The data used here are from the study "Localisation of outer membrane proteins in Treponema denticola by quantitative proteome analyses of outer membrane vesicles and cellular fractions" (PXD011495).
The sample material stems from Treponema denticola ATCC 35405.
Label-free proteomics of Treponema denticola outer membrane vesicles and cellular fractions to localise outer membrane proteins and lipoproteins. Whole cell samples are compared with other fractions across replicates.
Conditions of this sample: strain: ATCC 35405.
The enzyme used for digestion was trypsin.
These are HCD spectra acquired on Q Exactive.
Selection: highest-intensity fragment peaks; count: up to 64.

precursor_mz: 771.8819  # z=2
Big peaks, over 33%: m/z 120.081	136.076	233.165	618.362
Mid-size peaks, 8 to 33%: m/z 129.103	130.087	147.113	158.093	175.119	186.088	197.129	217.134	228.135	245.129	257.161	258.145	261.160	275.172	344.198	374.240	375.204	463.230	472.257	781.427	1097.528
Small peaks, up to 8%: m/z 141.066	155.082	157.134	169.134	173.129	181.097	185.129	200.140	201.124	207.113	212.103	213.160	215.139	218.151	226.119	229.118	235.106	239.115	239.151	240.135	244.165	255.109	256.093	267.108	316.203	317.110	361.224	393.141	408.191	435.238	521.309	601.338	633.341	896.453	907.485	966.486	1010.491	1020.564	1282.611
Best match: FINASNDYPFVQK - confident, 99%
Elemental formula: C72H103N17O21
Mass error: -1.4 ppm
Cleavages seen: 11 of 12
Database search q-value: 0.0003
Order taken from the database: F1-I2
Fragment annotation: {"120.08": "imm. F", "129.10": "y1-H2O", "130.09": "y1-NH3", "136.08": "imm. Y", "147.11": "y1", "158.09": "NA-CO internal", "186.09": "NA internal", "200.14": "IN-CO internal", "217.13": "PF-CO internal", "228.14": "IN internal", "233.17": "a2", "245.13": "PF internal", "257.16": "y2-H2O", "258.15": "y2-NH3", "261.16": "b2", "275.17": "y2", "317.11": "SND internal", "344.20": "PFV internal", "374.24": "y3", "375.20": "b3", "393.14": "NDY internal", "408.19": "YPF internal", "472.26": "PFVQ internal", "521.31": "y4", "601.34": "y5-NH3", "618.36": "y5", "781.43": "y6", "896.45": "y7", "1010.49": "y8", "1097.53": "y9", "1282.61": "y11"}